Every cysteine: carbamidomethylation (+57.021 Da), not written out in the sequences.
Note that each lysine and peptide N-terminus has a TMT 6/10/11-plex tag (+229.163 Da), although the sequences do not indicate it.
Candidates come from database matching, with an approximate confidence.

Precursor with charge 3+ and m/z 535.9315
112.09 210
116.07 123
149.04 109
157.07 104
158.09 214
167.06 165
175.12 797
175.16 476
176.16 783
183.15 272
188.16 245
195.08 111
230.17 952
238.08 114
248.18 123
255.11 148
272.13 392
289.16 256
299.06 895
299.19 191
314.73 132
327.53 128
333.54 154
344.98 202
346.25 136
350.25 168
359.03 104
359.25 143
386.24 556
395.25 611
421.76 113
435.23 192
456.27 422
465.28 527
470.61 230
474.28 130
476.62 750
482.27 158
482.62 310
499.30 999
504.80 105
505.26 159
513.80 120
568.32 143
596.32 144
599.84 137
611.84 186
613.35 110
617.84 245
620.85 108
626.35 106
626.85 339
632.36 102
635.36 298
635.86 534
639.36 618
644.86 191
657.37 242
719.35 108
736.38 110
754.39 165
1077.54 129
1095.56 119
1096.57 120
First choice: S(ph)KDAS(ph)PINR (0.99)
Precursor error: -0.2 ppm | Bond coverage: 4 of 8 | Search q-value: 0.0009 | Species: Homo sapiens | Observed mass: 1604.773 Da
Labelled peaks: Imm-R-NH3 at 112.09 | y1-NH3 at 158.09 | y1 at 175.12 | whole tag at 230.17 | y2-NH3 at 272.13 | y2 at 289.16 | b3-H3PO4(2+) at 386.24 | b4-H3PO4(2+) at 421.76 | b3(2+) at 435.23 | y4-NH3 at 482.27 | y4 at 499.30 | b5-H3PO4(2+) at 505.26 | y5-H3PO4 at 568.32 | y6-H3PO4 at 639.36 | y7-H3PO4 at 754.39

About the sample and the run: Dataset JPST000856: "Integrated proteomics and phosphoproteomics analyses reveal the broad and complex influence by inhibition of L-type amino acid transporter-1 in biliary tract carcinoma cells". Species: Homo sapiens. Sample conditions: strain: KKU-100; material: biliary tract cancer cells; extract: IMAC phosphopeptide enrichment. Digestion enzyme: trypsin. Measured on Q Exactive.